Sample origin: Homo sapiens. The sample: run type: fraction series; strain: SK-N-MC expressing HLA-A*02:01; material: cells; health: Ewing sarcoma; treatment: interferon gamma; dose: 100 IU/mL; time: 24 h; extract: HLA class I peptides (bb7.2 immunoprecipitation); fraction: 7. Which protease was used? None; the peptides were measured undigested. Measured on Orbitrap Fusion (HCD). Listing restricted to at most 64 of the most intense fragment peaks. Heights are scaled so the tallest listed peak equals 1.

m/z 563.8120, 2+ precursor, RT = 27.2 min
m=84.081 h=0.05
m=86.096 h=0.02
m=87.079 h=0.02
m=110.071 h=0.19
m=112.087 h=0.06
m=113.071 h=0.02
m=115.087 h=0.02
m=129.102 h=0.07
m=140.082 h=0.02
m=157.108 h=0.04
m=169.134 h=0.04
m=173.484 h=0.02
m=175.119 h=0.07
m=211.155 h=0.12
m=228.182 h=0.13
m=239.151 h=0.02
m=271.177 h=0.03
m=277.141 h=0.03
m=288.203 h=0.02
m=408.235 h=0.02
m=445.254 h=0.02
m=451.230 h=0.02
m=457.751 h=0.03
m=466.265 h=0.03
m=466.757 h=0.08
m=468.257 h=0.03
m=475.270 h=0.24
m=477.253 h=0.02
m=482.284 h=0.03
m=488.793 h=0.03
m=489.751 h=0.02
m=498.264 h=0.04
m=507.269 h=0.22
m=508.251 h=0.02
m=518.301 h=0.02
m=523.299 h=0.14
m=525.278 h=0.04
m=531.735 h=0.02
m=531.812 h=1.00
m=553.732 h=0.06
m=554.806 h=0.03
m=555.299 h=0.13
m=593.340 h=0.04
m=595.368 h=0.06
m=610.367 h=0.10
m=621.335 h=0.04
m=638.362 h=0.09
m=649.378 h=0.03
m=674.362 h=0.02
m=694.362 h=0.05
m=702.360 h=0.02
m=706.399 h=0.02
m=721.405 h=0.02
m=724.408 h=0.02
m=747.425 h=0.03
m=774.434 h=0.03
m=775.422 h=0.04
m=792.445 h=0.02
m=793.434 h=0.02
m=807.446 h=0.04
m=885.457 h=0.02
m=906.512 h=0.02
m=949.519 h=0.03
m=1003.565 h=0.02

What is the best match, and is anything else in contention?
RVM[+15.9949]EGLHRL
Confidence in the match: 99%

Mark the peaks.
{"parent-CH4SO 2+": 531.812, "imm. H": 110.071, "a2": 228.182, "parent-NH3 2+": 555.299, "b6-CH4SO": 638.362, "imm. R-NH3": 112.087, "y5": 595.368, "y7-CH4SO": 807.446, "b8 2+": 498.264, "b7-CH4SO": 775.422, "b5-CH4SO": 525.278, "parent-H2O 2+": 554.806, "y2-NH3": 271.177, "b4-CH4SO": 468.257, "y8-CH4SO": 906.512, "y3-NH3": 408.235, "y6": 724.408, "b6": 702.360, "y6-H2O": 706.399, "imm. L/I": 86.096, "y2": 288.203, "a6": 674.362, "b8-NH3 2+": 489.751, "b2-NH3": 239.151}

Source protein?
UDP-glucose:glycoprotein glucosyltransferase 1 (UGGT1, Q9NYU2), residues 419 to 427.

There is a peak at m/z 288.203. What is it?
The ion at m/z 288.203 is y2, corresponding to the last 2 residues (RL), charge 1+.